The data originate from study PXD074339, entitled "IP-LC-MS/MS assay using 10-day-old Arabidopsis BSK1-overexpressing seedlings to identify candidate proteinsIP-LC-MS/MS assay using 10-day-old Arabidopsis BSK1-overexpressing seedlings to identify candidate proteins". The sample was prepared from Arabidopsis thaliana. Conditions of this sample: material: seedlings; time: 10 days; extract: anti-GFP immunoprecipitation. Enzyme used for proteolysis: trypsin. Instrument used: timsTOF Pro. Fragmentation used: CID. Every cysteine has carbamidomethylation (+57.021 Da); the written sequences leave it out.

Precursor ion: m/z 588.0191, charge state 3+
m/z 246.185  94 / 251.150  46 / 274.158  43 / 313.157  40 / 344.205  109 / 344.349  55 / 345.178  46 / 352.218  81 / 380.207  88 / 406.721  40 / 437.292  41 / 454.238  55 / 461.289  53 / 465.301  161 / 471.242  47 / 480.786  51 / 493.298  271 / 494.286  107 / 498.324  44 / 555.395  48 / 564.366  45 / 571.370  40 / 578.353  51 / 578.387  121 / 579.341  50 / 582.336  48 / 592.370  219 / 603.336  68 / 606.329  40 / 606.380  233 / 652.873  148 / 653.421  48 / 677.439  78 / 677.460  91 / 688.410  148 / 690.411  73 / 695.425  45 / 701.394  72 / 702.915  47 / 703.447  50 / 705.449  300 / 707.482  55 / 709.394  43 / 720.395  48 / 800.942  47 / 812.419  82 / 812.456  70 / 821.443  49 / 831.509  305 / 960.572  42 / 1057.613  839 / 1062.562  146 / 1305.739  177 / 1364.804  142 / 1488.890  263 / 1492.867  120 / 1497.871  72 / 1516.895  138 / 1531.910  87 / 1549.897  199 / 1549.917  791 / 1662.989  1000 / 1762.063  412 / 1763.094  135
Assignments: 246.185 (y2) | 380.207 (internal GKGH) | 437.292 (b5-H2O) | 480.786 (y8(2+)) | 564.366 (a6) | 582.336 (precursor-NH3(3+)) | 592.370 (b6) | 688.410 (b7-NH3) | 705.449 (b7) | 709.394 (b13(2+)) | 831.509 (y7) | 960.572 (y8) | 1057.613 (y9) | 1364.804 (y12) | 1488.890 (a14) | 1492.867 (y13) | 1516.895 (b14) | 1531.910 (y14-H2O) | 1549.897 (y14) | 1662.989 (y15) | 1762.063 (precursor)
Putative peptide: VLGKGHLPENKPFVVK 99%
Modified residues: none | Molecular formula: C83H136N22O20 | Theoretical neutral mass: 1761.0301 Da | Intensity explained: 53% | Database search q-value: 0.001 | Observed mass: 1761.035 Da